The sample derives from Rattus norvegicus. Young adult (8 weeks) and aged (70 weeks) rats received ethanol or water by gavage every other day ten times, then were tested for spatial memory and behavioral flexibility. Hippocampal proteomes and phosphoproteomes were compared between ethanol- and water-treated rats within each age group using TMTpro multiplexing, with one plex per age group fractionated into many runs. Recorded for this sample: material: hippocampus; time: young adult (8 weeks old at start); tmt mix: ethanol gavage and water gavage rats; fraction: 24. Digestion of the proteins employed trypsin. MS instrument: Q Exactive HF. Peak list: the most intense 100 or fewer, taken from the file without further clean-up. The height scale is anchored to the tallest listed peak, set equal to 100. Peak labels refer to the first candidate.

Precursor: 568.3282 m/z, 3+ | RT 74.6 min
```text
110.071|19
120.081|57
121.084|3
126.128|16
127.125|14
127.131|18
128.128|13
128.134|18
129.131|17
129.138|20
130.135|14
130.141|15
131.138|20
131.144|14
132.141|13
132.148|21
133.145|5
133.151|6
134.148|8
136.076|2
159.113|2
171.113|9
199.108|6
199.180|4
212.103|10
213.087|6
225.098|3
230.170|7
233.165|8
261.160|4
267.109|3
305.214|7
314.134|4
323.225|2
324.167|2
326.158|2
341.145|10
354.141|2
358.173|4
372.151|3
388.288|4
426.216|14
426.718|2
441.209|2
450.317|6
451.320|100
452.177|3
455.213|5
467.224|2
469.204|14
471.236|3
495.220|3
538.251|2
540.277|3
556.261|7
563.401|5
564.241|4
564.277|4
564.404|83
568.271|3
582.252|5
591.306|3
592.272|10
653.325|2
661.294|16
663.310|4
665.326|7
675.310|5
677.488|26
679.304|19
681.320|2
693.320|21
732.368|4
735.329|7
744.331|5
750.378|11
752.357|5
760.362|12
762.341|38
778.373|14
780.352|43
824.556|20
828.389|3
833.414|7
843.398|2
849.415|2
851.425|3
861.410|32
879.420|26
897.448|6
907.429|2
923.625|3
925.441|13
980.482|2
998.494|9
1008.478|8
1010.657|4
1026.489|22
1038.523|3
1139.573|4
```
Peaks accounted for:
* 451.32 = y1 +K[TMTpro]
* 564.40 = y2 +L
* 677.49 = y3 +L
* 824.56 = y4 +F
* 923.63 = y5 +V
* 1010.66 = y6 +S
* 199.11 = b2 +TP
* 314.13 = b3 +D
* 556.26 = b5 +LE
* 693.32 = b6 +H
* 780.35 = b7 +S
* 879.42 = b8 +V
* 1026.49 = b9 +F
* 1139.57 = b10 +L
* 538.25 = b5-H2O
* 675.31 = b6-H2O
* 762.34 = b7-H2O
* 861.41 = b8-H2O
* 1008.48 = b9-H2O
* 171.11 = a2
* 665.33 = a6
* 752.36 = a7
* 851.43 = a8
* 998.49 = a9
* 213.09 = int. PD
* 225.10 = int. HS
* 233.17 = int. FL-CO
* 261.16 = int. FL
* 267.11 = int. EH
* 324.17 = int. HSV
* 354.14 = int. EHS
* 455.21 = int. PDLE
* 467.22 = int. LEHS
* 471.24 = int. HSVF
* 495.22 = int. DLEH
* 592.27 = int. PDLEH
* 679.30 = int. PDLEHS
* 110.07 = immonium H
* 120.08 = immonium F
* 305.21 = cleaved tag
* 126.13 = reporter
* 127.13 = reporter
* 127.13 = reporter
* 128.13 = reporter
* 128.13 = reporter
* 129.13 = reporter
* 129.14 = reporter
* 130.14 = reporter
* 130.14 = reporter
* 131.14 = reporter
* 131.14 = reporter
* 132.14 = reporter
* 132.15 = reporter
* 133.15 = reporter
* 133.15 = reporter
* 134.15 = reporter
* 121.08 = immonium F 13C
Sequence: TPDLEHSVFLLK[TMTpro], confident
Mods: a TMTpro tag on K12
Elemental formula: C73[13C]7H128N16[15N]2O22
Error: +0.1 ppm
Bonds covered: 9 of 11